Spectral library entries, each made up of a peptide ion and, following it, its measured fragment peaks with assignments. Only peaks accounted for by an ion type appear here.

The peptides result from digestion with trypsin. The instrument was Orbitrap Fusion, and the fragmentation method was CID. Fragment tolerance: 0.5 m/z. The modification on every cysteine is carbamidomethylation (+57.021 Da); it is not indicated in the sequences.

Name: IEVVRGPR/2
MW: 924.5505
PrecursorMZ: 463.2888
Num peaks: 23
175.16 5 y1
215.18 15 a2
243.09 22 b2
272.25 3 y2
292.72 3 y5^2+
329.24 18 y3
342.29 100 b3
406.81 5 y7^2+
441.34 4 b4
454.15 13 precursor-18^2+
485.31 3 y4
567.43 17 y5-17
568.35 8 y5-17 isotope
584.36 5 y5
585.34 2 y5 isotope
597.44 11 b5
598.41 4 b5 isotope
666.42 34 y6-17
667.40 7 y6-17 isotope
683.44 5 y6
751.52 5 b7
795.50 9 y7-17
796.46 6 y7-17 isotope
ID confidence: confident